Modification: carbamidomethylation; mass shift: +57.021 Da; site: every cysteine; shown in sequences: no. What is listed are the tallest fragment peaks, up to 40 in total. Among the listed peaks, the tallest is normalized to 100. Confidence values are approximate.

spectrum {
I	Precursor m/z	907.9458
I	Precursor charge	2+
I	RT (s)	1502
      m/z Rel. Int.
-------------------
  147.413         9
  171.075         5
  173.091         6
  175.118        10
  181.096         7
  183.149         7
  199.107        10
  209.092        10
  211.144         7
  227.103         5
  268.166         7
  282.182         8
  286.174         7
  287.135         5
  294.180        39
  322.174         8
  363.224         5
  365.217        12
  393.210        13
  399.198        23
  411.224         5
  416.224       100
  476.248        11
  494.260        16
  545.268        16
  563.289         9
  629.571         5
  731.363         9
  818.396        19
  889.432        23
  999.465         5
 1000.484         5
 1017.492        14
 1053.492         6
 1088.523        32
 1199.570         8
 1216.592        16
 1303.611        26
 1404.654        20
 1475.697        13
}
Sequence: EPLATSQAQASSVEPGSR (99%)
Molecular formula: C74H123N23O30
Calculated mass: 1813.8806 Da
Explained intensity: 80%
Cleavages seen: 13 of 17
Measured neutral mass: 1813.877 Da
Residues whose order the peaks leave open: E1-P2, S12-V13, P15-S17
Assignments: y_1 = 175.118 | y_4 = 416.224 | y_5 = 545.268 | y_7 = 731.363 | y_8 = 818.396 | y_9 = 889.432 | y_10 = 1017.492 | y_11 = 1088.523 | y_12 = 1216.592 | y_13 = 1303.611 | y_14 = 1404.654 | y_15 = 1475.697 | b_2 = 227.103 | b_4 = 411.224 | y_4-NH3 = 399.198 | y_10-NH3 = 1000.484 | y_12-NH3 = 1199.570 | b_2-H2O = 209.092 | b_3-H2O = 322.174 | b_4-H2O = 393.210 | b_5-H2O = 494.260 | a_2 = 199.107 | internal AT = 173.091 | internal PL-CO = 183.149 | internal PL = 211.144 | internal LAT-H2O = 268.166 | internal PLA = 282.182 | internal LAT = 286.174 | internal SQA = 287.135

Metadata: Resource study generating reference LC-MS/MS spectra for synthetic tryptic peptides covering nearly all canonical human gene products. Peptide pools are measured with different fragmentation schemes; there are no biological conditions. The sample: run type: standard. Precursor fragmentation: HCD. Material: synthetic peptides.